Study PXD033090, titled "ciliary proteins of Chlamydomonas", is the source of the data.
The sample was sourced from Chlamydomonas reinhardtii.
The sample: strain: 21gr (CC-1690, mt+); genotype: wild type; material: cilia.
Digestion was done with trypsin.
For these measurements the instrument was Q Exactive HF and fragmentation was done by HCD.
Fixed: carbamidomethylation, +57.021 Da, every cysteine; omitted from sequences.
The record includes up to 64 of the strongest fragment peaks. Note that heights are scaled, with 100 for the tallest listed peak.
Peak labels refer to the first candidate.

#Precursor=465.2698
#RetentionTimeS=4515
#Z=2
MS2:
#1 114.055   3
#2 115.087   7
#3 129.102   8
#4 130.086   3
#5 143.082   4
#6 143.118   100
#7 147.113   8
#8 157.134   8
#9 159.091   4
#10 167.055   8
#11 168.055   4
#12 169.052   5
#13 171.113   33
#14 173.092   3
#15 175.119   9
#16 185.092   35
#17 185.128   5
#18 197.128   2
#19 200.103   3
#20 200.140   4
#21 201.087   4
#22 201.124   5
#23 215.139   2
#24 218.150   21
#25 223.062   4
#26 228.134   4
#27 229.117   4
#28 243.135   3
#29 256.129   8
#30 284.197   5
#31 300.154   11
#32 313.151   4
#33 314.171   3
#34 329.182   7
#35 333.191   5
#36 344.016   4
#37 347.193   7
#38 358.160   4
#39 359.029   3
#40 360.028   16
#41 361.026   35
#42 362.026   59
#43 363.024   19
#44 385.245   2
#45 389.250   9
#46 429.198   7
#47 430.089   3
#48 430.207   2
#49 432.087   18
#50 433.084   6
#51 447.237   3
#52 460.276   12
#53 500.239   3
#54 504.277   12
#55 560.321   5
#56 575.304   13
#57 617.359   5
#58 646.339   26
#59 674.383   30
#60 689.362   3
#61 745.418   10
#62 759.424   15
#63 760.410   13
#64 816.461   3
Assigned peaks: 129.102 -> y1-H2O; 130.086 -> y1-NH3; 143.118 -> a2; 147.113 -> y1; 171.113 -> b2; 200.140 -> y2-H2O; 201.124 -> y2-NH3; 218.150 -> y2; 284.197 -> b3; 300.154 -> int LAD; 314.171 -> int IEA; 329.182 -> y3-H2O; 347.193 -> y3; 358.160 -> int DIE; 429.198 -> int ADIE; 460.276 -> y4; 575.304 -> y5; 646.339 -> y6; 759.424 -> y7
Possible sequences:
1. GLLADIEAK, near certain, 99%
PTMs: none
Calculated mass: 928.5229 Da
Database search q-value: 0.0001
From protein: SAM domain-containing protein (CHLRE_01g004550v5, A0A2K3E531)
Residues: 832-840
Protein's organism: Chlamydomonas reinhardtii
Neutral mass: 928.525 Da
Order not fixed by the main ion series: G1-L2